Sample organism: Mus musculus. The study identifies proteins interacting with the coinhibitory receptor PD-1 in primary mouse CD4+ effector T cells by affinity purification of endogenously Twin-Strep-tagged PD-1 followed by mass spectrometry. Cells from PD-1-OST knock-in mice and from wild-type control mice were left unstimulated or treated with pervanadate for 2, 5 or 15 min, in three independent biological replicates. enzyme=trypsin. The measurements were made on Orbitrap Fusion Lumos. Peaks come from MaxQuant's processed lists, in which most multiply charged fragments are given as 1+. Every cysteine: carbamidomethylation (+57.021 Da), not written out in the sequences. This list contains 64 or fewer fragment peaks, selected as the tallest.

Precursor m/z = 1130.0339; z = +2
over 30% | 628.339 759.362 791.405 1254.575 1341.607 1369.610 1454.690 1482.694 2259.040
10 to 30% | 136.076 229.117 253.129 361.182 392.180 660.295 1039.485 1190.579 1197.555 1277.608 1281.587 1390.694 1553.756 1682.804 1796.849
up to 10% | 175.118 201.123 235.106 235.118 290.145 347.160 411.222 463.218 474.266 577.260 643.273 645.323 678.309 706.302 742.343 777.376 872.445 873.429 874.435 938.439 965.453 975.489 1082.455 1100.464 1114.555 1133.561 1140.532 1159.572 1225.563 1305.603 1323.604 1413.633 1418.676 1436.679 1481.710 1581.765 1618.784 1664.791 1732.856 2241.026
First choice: DLYANTVLS[Formyl]GGTTM[Oxidation]YPGIADR - probable
Modified residues: formylation on S9 and oxidation on M14; Formula: C97H151N25O35S; Mass error: +0.3 ppm; Matched intensity: 60%; Cleavages seen: 18 of 20; Measured neutral mass: 2258.053 Da
Peak identities: 136.076 is imm(Y), 175.118 is y1+, 201.123 is a2+, 229.117 is b2+, 235.106 is YA internal, 290.145 is y2+, 361.182 is y3+, 392.180 is b3+, 463.218 is b4+, 474.266 is y4+, 577.260 is b5+, 628.339 is y6+, 660.295 is b6-H2O+, 678.309 is b6+, 759.362 is b7-H2O+, 777.376 is b7+, 791.405 is y7+, 872.445 is b8-H2O+, 873.429 is b8-NH3+, 874.435 is y8-CH4SO+, 938.439 is y8+, 975.489 is y9-CH4SO+, 1039.485 is y9+, 1133.561 is y11-CH4SO+, 1140.532 is y10+, 1190.579 is y12-CH4SO+, 1197.555 is y11+, 1254.575 is y12+, 1305.603 is y13-CH4SO+, 1369.610 is y13+, 1482.694 is y14+, 1581.765 is y15+, 1664.791 is y16-H2O+, 1682.804 is y16+, 1732.856 is y17-CH4SO+, 1796.849 is y17+